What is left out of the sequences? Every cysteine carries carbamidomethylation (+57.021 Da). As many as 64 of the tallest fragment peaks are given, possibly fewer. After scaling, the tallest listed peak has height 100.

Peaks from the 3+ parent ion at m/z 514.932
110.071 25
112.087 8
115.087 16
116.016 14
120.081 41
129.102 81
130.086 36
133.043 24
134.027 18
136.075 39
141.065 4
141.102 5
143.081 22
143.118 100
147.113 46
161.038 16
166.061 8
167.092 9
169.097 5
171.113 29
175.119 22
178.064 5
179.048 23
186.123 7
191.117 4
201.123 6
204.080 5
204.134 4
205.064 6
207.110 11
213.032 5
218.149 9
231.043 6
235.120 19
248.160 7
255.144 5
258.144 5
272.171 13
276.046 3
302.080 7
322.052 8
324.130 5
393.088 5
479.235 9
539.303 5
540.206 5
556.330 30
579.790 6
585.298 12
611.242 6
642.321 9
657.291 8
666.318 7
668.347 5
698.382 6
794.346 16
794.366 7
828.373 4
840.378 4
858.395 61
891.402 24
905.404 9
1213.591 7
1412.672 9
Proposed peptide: IDREALCEQRPR - 90%
Chemical formula: C62H107N23O21S; Calculated monoisotopic mass: 1541.7733 Da; Intensity explained: 16%; From protein: Protocadherin alpha-C2 (PCDHAC2, Q9Y5I4); Species: Homo sapiens; Measured neutral mass: 1541.774 Da; Stretches of unproven order: I1-R3, E4-A5, C7-E8, Q9-R10
Peak assignments: Imm-R-NH3 112.087, Imm-C(cam) 133.043, y1 175.119, a2 201.123, y2-NH3 255.144, y2 272.171, y4-NH3 539.303, y4 556.330, y9²⁺ 579.790, b5 585.298, y5-NH3 668.347, b6 698.382, y6-NH3 828.373, y11-NH3 1412.672

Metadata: The sample comes from Homo sapiens. Sample details: material: cerebrospinal fluid. The enzyme used for digestion was trypsin. Spectra were acquired on Q Exactive. The peak lists were processed by MaxQuant, which moves fragments of known charge to their 1+ m/z.